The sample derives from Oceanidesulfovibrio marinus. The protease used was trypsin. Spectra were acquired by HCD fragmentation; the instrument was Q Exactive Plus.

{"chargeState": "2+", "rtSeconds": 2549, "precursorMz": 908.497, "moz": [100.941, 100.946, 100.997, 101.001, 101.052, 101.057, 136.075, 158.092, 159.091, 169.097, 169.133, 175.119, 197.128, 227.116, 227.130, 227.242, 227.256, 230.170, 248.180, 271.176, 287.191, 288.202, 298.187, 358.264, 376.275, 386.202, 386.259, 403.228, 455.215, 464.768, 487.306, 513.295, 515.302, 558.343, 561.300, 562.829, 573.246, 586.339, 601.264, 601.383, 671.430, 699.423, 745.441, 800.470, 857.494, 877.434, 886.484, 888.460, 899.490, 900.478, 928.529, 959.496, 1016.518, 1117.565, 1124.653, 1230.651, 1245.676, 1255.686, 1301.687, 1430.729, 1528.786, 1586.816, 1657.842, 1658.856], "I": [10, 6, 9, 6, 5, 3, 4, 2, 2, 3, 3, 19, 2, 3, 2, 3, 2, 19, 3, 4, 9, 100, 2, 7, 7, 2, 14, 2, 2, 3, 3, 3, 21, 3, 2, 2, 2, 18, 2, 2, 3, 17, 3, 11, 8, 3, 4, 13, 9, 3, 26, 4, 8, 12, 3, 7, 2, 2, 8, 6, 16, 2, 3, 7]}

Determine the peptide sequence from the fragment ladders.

The precursor, m/z 908.497 with charge state 2+, has neutral mass 1814.979 Da.

Start at 19.018 (water plus a proton) and follow the y series from the C-terminus:
y1 175.119: +156.101 = R
y2 288.202: +113.083 = L/I
y3 403.228: +115.026 = D
y5 561.300: +158.072 = a mass that would fit A + S, or G + T
y ion 888.460: +327.160 = a gap, left open
y ion 959.496: +71.036 = A
y ion 1016.518: +57.022 = G
y ion 1117.565: +101.047 = T
y ion 1230.651: +113.086 = L/I
y ion 1301.687: +71.036 = A
y ion 1430.729: +129.042 = E
MH+ exceeds the last y ion by 385.26, corresponding to a mass that would fit R, or G + V, after taking off the terminal +229.16

Starting from a proton (1.007), the b series reads from the N-terminus:
b1 287.191: +286.184 = G with the terminal +229.16
b2 386.259: +99.068 = V
b3 515.302: +129.043 = E
b4 586.339: +71.037 = A
b5 699.423: +113.084 = L/I
b6 800.470: +101.047 = T
b7 857.494: +57.024 = G
b8 928.529: +71.035 = A
b10 1124.653: +196.124 = a mass that would fit P + V
b11 1255.686: +131.033 = M
b ion 1528.786: +273.100 = a mass that would fit C(+57.02) + L/I, or S + W
The last b ion falls 269.19 short of MH+ minus water, which corresponds to a mass that would fit L/I + R

Result: [TMT6plex]-GVEALTGA(196.124 Da)M(158.072 Da)DLR, incomplete where a mass is shown. Any L could be I.

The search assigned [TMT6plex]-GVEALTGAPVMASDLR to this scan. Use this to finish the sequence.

PV weighs 196.121, for the gap of 196.124.
AS weighs 158.069, for the gap of 158.072.
Its calculated mass is 1814.976 Da, and the precursor gives 1814.979.

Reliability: confident
Peaks accounted for: 158.092 y(1)-NH3, 169.097 internal AP, 169.133 internal PV-CO, 175.119 y(1), 197.128 internal PV, 230.170 cleaved tag, 271.176 y(2)-NH3, 287.191 b(1), 288.202 y(2), 358.264 a(2), 386.202 y(3)-NH3, 386.259 b(2), 403.228 y(3), 487.306 a(3), 515.302 b(3), 558.343 a(4), 561.300 y(5), 586.339 b(4), 601.264 internal PVMASD, 671.430 a(5), 699.423 b(5), 800.470 b(6), 857.494 b(7), 888.460 y(8), 899.490 precursor-H2O(2+), 928.529 b(8), 959.496 y(9), 1016.518 y(10), 1117.565 y(11), 1124.653 b(10), 1230.651 y(12), 1255.686 b(11), 1301.687 y(13), 1430.729 y(14), 1528.786 b(14)